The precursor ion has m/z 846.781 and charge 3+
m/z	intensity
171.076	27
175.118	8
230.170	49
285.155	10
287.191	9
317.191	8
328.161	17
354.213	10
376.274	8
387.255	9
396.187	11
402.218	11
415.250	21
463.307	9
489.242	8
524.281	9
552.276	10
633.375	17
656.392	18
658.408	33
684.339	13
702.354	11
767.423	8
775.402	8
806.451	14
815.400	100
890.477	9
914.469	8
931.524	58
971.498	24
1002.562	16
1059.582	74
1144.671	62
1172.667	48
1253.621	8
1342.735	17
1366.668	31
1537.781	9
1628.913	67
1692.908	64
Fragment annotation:
175.118 y_1 +R
489.242 y_5
702.354 y_8 +GGV
815.400 y_9 +P[Oxidation]
914.469 y_10 +V
971.498 y_11 +G
1253.621 y_14 +GPQ
1366.668 y_15 +P[Oxidation]
287.191 b_1 +[TMT6plex]-G
402.218 b_2 +D
931.524 b_5 +K[TMT6plex]GD
1002.562 b_6 +A
1059.582 b_7 +G
1172.667 b_8 +L
1342.735 b_10 +P[Oxidation]G
328.161 y_3-NH3
684.339 y_8-H2O
1144.671 a_8
171.076 int. P[Oxidation]G
285.155 int. QGV
396.187 int. P[Oxidation]GPQ
552.276 int. P[Oxidation]GPQGV
230.170 whole tag
Top hit: [TMT6plex]-GDK[TMT6plex]GDAGLP[Oxidation]GPQGVP[Oxidation]GGVGSP[Oxidation]GR
Confidence in the match: moderate
Not ruled out: none close
Observed mass: 2537.321 Da

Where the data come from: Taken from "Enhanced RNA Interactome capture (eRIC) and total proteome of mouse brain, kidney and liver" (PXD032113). Organism of origin: Mus musculus. Sample conditions: strain: C57BL/6J; genotype: wild type. The proteins were cleaved with trypsin. Instrument of acquisition: Orbitrap Fusion Lumos.